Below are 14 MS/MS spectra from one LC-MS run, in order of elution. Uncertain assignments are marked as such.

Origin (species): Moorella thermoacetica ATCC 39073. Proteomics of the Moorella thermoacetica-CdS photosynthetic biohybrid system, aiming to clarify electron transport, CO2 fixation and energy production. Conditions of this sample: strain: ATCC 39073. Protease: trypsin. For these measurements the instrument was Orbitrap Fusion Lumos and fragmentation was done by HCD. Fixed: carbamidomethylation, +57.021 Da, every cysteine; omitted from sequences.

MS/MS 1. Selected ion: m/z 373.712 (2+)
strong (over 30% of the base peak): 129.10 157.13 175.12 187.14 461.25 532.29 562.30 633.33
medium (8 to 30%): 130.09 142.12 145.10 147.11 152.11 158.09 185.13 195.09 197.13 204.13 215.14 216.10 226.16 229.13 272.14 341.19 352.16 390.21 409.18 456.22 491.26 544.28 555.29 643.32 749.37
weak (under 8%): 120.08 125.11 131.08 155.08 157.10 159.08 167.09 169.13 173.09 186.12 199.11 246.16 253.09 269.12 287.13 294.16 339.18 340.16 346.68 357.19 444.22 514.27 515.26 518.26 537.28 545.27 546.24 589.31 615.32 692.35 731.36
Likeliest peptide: LTASQAR (prob. 0.85)
Explained peaks:
ion	m/z
y1-NH3	158.09
y1	175.12
a2	187.14
b2-H2O	197.13
b2	215.14
y2-NH3	229.13
y2	246.16
internal-ASQ-H2O	269.12
internal-ASQ	287.13
y3-NH3	357.19
y4-NH3	444.22
y4	461.25
y5-H2O	514.27
y5-NH3	515.26
y5	532.29
y6-H2O	615.32
y6	633.33

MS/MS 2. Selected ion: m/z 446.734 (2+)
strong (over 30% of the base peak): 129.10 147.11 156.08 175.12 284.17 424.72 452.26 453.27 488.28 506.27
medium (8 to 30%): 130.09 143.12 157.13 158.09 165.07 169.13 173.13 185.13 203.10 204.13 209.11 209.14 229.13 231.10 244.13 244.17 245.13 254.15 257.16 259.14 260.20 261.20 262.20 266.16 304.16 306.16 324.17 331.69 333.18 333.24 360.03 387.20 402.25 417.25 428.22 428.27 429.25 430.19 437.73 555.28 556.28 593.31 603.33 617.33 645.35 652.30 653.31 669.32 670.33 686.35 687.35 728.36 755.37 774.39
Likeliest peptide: TERPFSR (prob. 0.35)
Explained peaks:
ion	m/z
y1-NH3	158.09
y1	175.12
a2	203.10
b2	231.10
y5++	331.69
b3	387.20
prec-H2O++	437.73
y4	506.27
y5-NH3	645.35
y6-NH3	774.39

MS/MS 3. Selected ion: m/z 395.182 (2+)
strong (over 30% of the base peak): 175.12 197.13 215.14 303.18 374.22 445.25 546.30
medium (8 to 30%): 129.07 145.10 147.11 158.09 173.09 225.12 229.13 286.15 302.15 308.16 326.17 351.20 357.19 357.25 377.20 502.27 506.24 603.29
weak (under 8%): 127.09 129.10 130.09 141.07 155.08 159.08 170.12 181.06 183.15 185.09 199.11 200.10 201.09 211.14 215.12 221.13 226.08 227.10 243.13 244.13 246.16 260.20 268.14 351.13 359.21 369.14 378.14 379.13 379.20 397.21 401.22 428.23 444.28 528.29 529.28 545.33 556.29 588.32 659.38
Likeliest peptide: ADPEMAR (prob. 0.85)
Explained peaks:
ion	m/z
y1-NH3	158.09
a2	159.08
y1	175.12
y2-NH3	229.13
y2	246.16
y5++	302.15
y3	377.20
y4	506.24
y5	603.29
Probable second peptide in the scan: EITAAGAR (2+), giving b2 243.13, y3 303.18, y4 374.22, y5 445.25, y6 546.30, y7 659.38

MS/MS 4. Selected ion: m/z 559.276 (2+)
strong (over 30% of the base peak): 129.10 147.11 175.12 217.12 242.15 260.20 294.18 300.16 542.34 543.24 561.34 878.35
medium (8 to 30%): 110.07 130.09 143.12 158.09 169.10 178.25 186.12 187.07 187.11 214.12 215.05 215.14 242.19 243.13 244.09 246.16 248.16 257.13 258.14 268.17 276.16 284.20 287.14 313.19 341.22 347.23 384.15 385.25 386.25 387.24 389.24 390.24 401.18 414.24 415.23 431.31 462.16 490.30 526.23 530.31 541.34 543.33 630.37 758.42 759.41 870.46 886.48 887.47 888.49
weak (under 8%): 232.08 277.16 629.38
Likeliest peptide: ACQEVQVQR (prob. 0.85)
Explained peaks:
ion	m/z
y1-NH3	158.09
y1	175.12
b2	232.08
y4	530.31
y5	629.38
y6	758.42
y7	886.48

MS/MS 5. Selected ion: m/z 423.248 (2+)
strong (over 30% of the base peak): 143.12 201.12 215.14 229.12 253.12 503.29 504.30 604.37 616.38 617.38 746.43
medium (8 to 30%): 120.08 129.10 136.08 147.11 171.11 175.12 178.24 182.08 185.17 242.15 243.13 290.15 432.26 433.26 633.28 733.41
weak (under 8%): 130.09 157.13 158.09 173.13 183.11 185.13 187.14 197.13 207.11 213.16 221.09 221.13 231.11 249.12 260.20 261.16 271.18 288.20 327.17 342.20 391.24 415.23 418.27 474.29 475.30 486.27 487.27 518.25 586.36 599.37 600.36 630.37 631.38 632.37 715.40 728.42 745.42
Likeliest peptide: none found

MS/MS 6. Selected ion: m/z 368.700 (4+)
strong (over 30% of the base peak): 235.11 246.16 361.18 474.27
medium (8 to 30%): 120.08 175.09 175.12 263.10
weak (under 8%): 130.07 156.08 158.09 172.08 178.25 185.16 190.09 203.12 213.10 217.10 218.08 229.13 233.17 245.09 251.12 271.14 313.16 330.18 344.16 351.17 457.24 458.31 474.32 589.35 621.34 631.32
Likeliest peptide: no confident match

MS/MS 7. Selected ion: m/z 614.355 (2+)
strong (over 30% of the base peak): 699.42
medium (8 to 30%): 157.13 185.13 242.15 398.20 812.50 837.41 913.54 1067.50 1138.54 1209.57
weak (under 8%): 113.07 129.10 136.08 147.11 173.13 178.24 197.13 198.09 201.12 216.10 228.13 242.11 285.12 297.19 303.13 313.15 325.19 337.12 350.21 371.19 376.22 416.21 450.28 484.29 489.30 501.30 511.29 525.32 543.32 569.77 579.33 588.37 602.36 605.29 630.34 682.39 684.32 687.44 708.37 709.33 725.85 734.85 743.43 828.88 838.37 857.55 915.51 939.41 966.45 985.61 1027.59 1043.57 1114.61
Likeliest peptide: LSNTLPVQVTR (prob. 0.95)
Explained peaks:
ion	m/z
a2	173.13
b2	201.12
internal-SNT-H2O	285.12
internal-SNT	303.13
internal-PVQ	325.19
y6++	350.21
b4-H2O	398.20
b4	416.21
b5-H2O	511.29
y5	602.36
y6-NH3	682.39
y6	699.42
y7	812.50
y8	913.54
y9	1027.59
y10	1114.61
Probable second peptide in the scan: LAGMTGTAATEEEEFRK (3+), giving y1 147.11, b2 185.13, b3 242.15, y3 450.28, y4 579.33, y5 708.37, y6 837.41, y7 966.45, y8 1067.50, y9 1138.54, y10 1209.57

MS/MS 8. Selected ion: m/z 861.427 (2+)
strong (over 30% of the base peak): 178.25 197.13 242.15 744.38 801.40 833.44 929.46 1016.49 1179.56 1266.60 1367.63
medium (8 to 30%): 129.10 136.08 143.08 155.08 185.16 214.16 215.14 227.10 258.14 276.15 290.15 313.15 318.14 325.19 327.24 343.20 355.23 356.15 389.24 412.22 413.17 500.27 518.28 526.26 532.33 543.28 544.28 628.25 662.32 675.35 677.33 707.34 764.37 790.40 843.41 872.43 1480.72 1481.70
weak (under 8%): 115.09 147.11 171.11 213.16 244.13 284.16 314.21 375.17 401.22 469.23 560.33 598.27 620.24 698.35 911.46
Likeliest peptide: no reliable match

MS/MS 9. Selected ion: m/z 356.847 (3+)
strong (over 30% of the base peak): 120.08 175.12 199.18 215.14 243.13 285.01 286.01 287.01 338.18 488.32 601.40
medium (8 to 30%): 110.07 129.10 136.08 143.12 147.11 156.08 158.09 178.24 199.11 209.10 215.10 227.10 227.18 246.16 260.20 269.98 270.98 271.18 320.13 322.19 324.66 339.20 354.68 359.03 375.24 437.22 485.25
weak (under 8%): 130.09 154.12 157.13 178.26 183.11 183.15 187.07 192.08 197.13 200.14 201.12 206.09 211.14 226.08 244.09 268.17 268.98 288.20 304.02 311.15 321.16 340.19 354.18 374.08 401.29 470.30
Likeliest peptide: AHLDFFYR (prob. 0.85)
Explained peaks:
ion	m/z
immonium H	110.07
immonium F	120.08
immonium Y	136.08
y1-NH3	158.09
y1	175.12
b2	209.10
y3++	243.13
y2-NH3	321.16
b3	322.19
y2	338.18
b4	437.22
y3	485.25

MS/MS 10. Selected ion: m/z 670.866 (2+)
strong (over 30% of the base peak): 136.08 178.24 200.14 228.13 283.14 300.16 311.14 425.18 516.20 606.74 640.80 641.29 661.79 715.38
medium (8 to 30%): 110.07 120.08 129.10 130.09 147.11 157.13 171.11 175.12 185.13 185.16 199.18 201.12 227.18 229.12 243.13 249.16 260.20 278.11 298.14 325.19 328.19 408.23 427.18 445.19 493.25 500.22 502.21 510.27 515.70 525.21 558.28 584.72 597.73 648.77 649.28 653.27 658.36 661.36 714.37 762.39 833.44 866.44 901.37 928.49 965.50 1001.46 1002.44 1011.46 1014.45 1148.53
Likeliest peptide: unassigned

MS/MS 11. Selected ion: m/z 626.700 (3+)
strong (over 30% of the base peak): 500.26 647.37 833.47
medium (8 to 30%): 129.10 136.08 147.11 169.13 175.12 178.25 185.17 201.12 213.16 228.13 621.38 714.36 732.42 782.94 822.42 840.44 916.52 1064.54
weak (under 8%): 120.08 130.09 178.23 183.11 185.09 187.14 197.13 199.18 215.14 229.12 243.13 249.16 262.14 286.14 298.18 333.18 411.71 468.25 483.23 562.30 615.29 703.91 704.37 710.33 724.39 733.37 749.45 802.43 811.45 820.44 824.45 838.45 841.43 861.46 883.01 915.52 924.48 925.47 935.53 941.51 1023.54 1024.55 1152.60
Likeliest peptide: LVTTGLPVRPEIIQADR (prob. 0.99)
Explained peaks:
ion	m/z
y1	175.12
a2	185.17
b2	213.16
y11++	647.37
y12++	703.91
y13++	732.42
y14++	782.94
y15++	833.47
y16++	883.01
y8-NH3	924.48
y8	941.51
Probable second peptide in the scan: GRPGDPLELEVVDPGGNR (3+), giving b5 483.23, y5 500.26, y6 615.29, y7 714.36, b8 822.42, b10 1064.54

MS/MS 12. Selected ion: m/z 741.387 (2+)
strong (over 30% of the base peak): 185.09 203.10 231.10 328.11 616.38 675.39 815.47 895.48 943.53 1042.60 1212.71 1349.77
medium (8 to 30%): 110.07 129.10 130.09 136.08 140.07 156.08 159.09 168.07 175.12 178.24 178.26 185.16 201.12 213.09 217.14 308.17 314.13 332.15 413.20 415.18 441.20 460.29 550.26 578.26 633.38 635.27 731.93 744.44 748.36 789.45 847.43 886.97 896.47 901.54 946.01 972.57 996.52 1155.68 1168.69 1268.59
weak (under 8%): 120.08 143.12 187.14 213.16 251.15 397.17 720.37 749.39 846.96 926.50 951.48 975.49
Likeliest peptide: unidentified
Several fragments fit a peptide of similar m/z: TETTPDDIHGIVQAQGVLTAR (3+), giving y1 175.12, b2 231.10, b3 332.15, y4 460.29, y6 616.38, y7 744.44, y8 815.47, y9 943.53, y10 1042.60, y11 1155.68, y12 1212.71, y13 1349.77

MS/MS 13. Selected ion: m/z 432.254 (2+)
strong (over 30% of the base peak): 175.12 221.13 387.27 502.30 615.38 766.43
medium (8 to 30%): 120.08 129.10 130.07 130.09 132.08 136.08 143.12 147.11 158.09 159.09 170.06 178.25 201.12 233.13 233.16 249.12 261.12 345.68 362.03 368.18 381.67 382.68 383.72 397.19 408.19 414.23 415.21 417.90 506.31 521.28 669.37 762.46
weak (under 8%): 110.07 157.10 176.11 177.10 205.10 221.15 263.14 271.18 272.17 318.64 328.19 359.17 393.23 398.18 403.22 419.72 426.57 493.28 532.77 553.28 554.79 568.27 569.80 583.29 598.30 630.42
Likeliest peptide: no confident match

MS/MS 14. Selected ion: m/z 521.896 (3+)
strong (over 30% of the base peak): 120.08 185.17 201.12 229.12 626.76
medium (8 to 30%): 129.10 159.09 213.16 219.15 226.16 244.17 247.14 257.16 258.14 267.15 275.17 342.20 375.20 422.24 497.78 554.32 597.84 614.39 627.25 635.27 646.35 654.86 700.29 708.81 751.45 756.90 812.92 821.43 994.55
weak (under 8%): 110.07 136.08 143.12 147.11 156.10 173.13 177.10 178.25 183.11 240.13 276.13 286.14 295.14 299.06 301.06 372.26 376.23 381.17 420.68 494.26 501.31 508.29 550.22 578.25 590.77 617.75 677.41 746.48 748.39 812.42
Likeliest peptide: unknown
Several fragments fit a peptide of similar m/z: DIIVEGFNSLGWHLEKPK (4+), giving y1 147.11, b2 229.12, y2 244.17, b3 342.20, y3 372.26, y4 501.31, y5 614.39, y6 751.45, y8 994.55